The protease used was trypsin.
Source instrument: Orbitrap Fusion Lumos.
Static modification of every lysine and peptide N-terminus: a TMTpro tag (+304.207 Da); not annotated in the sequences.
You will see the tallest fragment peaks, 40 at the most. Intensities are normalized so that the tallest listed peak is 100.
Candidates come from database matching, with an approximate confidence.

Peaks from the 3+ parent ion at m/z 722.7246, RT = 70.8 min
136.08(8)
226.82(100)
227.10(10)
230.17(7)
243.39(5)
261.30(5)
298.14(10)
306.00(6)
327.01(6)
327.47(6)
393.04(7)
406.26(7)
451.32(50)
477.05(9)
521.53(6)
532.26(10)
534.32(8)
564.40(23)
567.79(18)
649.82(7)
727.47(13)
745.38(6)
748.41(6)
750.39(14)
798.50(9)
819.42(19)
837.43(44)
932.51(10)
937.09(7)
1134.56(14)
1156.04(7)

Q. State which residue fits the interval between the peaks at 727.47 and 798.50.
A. The spacing of 71.03 matches alanine (A), whose residue mass is 71.04.

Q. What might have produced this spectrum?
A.
  TQSESPEAYAAYLK (confidence 0.99)

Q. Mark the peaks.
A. 136.08: imm Y, 227.10: int. PE, 298.14: int. PEA, 406.26: b1, 451.32: y1, 534.32: b2, 564.40: y2, 727.47: y3, 750.39: b4, 798.50: y4, 819.42: b5-H2O, 837.43: b5, 1134.56: b8